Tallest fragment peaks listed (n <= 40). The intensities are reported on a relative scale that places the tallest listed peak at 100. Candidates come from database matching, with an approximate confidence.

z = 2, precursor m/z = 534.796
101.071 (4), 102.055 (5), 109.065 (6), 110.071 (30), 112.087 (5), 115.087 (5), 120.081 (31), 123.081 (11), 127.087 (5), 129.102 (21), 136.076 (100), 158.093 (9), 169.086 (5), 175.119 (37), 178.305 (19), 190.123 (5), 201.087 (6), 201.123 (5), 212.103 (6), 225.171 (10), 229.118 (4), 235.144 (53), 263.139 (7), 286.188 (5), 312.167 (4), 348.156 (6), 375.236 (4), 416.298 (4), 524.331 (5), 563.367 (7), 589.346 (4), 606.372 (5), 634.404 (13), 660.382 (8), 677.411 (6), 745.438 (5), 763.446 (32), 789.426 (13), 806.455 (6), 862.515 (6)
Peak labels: 175.119 [y1]; 416.298 [y3]; 563.367 [y4]; 634.404 [y5]; 763.446 [y6]; 862.515 [y7]; 158.093 [y1-17]; 286.188 [y2-17]; 745.438 [y6-18]; 201.087 [int. EA]; 201.123 [int. VE-28]; 229.118 [int. VE]; 348.156 [int. EAF]; 102.055 [immonium E]; 112.087 [immonium R-17]; 120.081 [immonium F]; 136.076 [immonium Y]
Candidate peptides:
- [Carbamyl]-YVEAFLKR (prob. 85%)
- something else (prob. 15%)
Mods: carbamylation on the N-terminus; Elemental formula: C50H77N13O13; Theoretical neutral mass: 1067.5764 Da; Intensity explained: 54%; Precursor neutral mass: 1067.577 Da; Order not shown by the fragments: L6-K7

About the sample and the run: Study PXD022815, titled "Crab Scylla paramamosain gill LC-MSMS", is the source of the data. Taxonomy: Scylla paramamosain. Proteins were cut into peptides with trypsin. Spectra were recorded on Orbitrap Fusion Lumos using HCD fragmentation.